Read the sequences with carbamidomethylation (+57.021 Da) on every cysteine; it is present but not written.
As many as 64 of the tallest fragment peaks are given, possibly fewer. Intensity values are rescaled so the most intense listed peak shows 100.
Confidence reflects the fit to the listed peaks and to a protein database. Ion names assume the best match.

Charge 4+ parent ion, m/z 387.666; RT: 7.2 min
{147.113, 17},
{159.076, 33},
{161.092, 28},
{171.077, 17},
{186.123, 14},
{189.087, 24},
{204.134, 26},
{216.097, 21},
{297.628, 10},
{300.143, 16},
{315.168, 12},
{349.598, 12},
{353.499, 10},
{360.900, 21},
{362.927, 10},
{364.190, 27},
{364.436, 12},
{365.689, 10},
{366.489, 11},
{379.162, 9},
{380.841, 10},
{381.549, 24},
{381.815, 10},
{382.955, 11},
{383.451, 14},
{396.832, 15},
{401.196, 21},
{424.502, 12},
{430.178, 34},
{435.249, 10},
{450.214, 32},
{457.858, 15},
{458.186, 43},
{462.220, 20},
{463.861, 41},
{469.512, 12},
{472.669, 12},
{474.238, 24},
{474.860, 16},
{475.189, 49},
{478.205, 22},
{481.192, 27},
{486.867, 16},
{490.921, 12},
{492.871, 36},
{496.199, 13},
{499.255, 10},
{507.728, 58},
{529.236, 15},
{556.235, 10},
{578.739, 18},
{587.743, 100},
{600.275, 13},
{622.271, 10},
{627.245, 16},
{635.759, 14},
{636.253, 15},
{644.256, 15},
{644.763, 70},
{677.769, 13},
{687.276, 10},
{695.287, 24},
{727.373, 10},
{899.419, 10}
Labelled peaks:
147.113  y1
204.134  y2
462.220  y4
300.143  y5²⁺
727.373  y6
364.190  y6²⁺
899.419  y8
450.214  y8²⁺
507.728  y9²⁺
587.743  y10²⁺
644.763  y11²⁺
430.178  y11³⁺
695.287  y12²⁺
463.861  y12³⁺
492.871  y13³⁺
159.076  b2
475.189  b9²⁺
186.123  y2-H2O
315.168  y3-H2O
578.739  y10-H2O²⁺
635.759  y11-H2O²⁺
636.253  y11-NH3²⁺
161.092  int(ST-CO)
171.077  int(ST-H2O)
189.087  int(ST)
216.097  int(TN)
Leading candidate: ASTNCDGDKHEEGK, probability 0.99
Monoisotopic mass: 1546.6318 Da
Precursor neutral mass: 1546.635 Da
Residues whose order the peaks leave open: G7-D8

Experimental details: Taxon: Toxoplasma gondii ME49. Recorded for this sample: extract: streptavidin enrichment of biotinylated proteins, in-gel tryptic digest. Proteolytic enzyme: trypsin.